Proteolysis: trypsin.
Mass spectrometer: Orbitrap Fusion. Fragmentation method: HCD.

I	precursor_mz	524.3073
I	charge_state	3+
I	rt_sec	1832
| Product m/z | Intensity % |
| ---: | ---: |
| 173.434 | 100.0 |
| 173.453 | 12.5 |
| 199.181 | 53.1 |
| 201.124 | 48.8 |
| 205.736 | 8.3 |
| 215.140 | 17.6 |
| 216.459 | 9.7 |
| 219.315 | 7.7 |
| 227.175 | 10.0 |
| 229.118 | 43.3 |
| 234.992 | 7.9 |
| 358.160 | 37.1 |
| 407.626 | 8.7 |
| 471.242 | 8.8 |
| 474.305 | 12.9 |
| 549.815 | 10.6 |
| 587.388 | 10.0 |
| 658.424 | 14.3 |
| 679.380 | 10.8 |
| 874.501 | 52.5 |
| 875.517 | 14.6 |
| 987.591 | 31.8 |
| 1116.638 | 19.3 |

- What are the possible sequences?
  1. IIDLEISEALAQKK | 99%

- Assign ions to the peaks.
  199.181 -> a2; 227.175 -> b2; 358.160 -> internal DLE; 471.242 -> internal IDLE; 474.305 -> y4; 549.815 -> y10-H2O²⁺; 587.388 -> y5; 658.424 -> y6; 874.501 -> y8; 987.591 -> y9; 1116.638 -> y10

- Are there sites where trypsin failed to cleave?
  1, on the C-terminal side of K13.

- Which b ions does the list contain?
  b2.

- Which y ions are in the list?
  y4, y5, y6, y8, y9 and y10.